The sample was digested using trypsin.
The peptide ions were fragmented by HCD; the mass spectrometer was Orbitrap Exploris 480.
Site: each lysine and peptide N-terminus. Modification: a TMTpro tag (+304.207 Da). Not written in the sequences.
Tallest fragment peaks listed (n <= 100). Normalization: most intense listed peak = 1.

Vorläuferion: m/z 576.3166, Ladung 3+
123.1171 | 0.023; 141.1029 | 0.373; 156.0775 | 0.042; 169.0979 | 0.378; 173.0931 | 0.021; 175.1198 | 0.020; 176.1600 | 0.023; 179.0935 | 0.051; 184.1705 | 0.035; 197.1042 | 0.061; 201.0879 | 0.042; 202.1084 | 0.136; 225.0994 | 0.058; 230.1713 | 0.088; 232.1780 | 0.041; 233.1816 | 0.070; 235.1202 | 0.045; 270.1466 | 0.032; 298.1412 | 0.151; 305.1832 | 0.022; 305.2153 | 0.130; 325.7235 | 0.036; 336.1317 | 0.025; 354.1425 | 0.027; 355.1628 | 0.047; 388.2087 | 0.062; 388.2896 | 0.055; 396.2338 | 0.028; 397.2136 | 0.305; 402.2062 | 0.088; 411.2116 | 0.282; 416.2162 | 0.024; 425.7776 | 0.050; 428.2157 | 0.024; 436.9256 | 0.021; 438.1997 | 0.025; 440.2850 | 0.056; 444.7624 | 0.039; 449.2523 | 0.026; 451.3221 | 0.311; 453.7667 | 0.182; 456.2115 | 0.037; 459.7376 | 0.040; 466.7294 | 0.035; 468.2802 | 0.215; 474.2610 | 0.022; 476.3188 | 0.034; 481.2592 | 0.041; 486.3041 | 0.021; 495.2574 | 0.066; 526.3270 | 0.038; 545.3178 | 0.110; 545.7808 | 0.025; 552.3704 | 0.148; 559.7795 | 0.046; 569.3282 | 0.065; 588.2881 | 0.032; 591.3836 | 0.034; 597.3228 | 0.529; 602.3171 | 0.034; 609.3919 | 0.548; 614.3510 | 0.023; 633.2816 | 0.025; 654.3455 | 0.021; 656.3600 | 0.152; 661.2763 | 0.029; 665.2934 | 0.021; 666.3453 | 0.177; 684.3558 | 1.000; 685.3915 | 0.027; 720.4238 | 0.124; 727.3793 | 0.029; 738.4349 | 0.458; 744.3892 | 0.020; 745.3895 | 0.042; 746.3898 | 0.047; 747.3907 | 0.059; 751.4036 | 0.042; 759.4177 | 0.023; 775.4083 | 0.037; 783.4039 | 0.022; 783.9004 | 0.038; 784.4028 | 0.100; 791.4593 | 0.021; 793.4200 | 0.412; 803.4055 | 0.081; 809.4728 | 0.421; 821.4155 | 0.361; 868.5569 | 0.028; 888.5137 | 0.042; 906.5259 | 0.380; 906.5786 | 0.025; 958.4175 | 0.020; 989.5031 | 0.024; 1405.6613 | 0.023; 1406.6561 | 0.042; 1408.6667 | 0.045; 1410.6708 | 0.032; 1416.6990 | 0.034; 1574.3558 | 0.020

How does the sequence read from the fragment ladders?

Precursor m/z = 576.3166, charge = 3+, neutral mass = 1725.928 Da.

The y ions, taken from the C-terminus, build up from water plus a proton (19.018):
y1 451.3221: +432.3043 = K(+304.21)
y2 552.3704: +101.0483 = T
y3 609.3919: +57.0215 = G
y4 738.4349: +129.0430 = E
y5 809.4728: +71.0379 = A
y6 906.5259: +97.0531 = P
The last y ion falls 820.41 short of MH+, which corresponds to an unresolved gap

b ladder, starting at 1.007 for a proton, read from the N-terminus:
b1 468.2802: +467.2729 = Y with the terminal +304.21
b2 597.3228: +129.0426 = E
b3 684.3558: +87.0330 = S
b4 821.4155: +137.0597 = H
b6 989.5031: +168.0876 = tentatively A + P, order unknown

We match the spectrum to YESHPAEGTK, calculated mass 1725.918 Da.

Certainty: confident
Interpreted peaks: 451.3221 (y1) | 552.3704 (y2) | 609.3919 (y3) | 738.4349 (y4) | 809.4728 (y5) | 906.5259 (y6) | 453.7667 (y6 2+) | 468.2802 (b1) | 597.3228 (b2) | 684.3558 (b3) | 821.4155 (b4) | 411.2116 (b4 2+) | 459.7376 (b5 2+) | 989.5031 (b6) | 495.2574 (b6 2+) | 559.7795 (b7 2+) | 588.2881 (b8 2+) | 591.3836 (y3-H2O) | 720.4238 (y4-H2O) | 791.4593 (y5-H2O) | 396.2338 (y5-H2O 2+) | 888.5137 (y6-H2O) | 444.7624 (y6-H2O 2+) | 666.3453 (b3-H2O) | 803.4055 (b4-H2O) | 402.2062 (b4-H2O 2+) | 440.2850 (a1) | 569.3282 (a2) | 656.3600 (a3) | 793.4200 (a4) | 141.1029 (internal-PA-CO) | 169.0979 (internal-PA) | 173.0931 (internal-AE-CO) | 197.1042 (internal-SH-CO) | 201.0879 (internal-AE) | 225.0994 (internal-SH) | 235.1202 (internal-HP) | 298.1412 (internal-PAE) | 336.1317 (internal-ESH-H2O) | 354.1425 (internal-ESH) | 355.1628 (internal-PAEG) | 456.2115 (internal-PAEGT) | 305.2153 (whole tag)